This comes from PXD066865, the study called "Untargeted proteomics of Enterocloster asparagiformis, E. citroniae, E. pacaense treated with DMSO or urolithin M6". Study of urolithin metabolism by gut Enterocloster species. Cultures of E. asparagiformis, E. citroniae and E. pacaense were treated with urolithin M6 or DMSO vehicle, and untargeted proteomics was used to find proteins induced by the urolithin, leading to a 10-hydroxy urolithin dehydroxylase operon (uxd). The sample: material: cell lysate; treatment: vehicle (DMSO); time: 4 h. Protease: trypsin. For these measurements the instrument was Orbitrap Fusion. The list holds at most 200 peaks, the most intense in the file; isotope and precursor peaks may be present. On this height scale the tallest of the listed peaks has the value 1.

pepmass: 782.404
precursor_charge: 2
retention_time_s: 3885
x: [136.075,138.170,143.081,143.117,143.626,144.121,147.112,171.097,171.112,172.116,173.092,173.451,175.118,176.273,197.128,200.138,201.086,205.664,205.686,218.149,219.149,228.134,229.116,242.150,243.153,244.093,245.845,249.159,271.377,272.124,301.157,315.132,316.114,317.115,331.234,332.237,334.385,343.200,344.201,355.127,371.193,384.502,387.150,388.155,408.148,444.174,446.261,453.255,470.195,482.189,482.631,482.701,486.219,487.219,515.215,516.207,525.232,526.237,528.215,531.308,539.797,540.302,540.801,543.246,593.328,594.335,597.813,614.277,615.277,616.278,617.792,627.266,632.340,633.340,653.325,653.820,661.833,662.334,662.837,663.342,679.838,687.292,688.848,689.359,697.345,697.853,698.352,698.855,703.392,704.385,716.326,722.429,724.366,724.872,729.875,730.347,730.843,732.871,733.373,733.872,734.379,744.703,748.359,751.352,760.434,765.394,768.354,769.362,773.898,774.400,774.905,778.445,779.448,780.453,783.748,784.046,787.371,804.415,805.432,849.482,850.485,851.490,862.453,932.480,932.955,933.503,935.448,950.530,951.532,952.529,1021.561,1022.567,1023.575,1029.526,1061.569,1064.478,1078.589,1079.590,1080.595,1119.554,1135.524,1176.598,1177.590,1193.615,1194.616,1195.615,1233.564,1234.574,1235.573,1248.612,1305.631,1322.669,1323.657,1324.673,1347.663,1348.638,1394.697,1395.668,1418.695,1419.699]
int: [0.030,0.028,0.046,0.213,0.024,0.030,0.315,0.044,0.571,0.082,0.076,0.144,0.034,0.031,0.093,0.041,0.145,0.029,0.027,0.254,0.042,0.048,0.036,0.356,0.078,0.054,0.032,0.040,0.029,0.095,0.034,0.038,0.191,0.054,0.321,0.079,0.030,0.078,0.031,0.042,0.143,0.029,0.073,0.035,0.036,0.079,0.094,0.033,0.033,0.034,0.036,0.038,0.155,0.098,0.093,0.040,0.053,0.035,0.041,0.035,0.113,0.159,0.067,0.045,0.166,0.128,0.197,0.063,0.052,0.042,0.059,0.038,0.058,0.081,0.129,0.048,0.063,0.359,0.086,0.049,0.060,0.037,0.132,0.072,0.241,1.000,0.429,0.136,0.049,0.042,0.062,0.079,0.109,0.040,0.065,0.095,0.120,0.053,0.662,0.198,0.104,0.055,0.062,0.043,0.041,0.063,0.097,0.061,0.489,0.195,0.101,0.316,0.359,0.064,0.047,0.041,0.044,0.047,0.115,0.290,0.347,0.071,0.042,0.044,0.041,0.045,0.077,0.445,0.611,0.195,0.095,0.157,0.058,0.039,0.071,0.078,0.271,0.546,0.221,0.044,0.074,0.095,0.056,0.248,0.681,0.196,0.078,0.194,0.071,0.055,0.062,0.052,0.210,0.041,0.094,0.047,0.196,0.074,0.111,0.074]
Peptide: VAAEN(+0.98)GATAGKFDLAK - 99%
Mods: deamidation on N5
Chemical formula: C68H110N18O24
Calculated mass: 1562.7940 Da
Explained intensity: 40%
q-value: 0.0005
Precursor neutral mass: 1562.793 Da
Matched peaks:
143.081: int(AA)
143.117: a2
144.121: a2 isotope
147.112: y1
171.112: b2
172.116: b2 isotope
173.092: int(AT)
200.138: y2-H2O
201.086: int(AE)
218.149: y2
229.116: int(DL)
242.150: b3
243.153: b3 isotope
244.093: int(N(+0.98)GA)
272.124: int(AAE)
316.114: int(AEN(+0.98))
317.115: int(AEN(+0.98)) isotope
331.234: y3
332.237: y3 isotope
343.200: a4
344.201: a4 isotope
371.193: b4
387.150: int(AAEN(+0.98))
388.155: int(AAEN(+0.98)) isotope
446.261: y4
486.219: b5
487.219: b5 isotope
525.232: b6-H2O
526.237: b6-H2O isotope
539.797: y11^2+
543.246: b6
593.328: y5
594.335: y5 isotope
614.277: b7
615.277: b7 isotope
616.278: b7 2nd isotope
653.325: y13-NH3^2+
661.833: y13^2+
697.345: y14^2+
732.871: y15^2+
760.434: y7-H2O
768.354: b9-H2O
769.362: b9-H2O isotope
773.898: prec-NH3^2+
774.400: prec-NH3^2+ isotope
774.905: prec-NH3^2+ 2nd isotope
778.445: y7
849.482: y8
933.503: y9-NH3
950.530: y9
1021.561: y10
1061.569: y11-NH3
1078.589: y11
1176.598: y12-NH3
1193.615: y12
1233.564: b13
1305.631: y13-NH3
1322.669: y13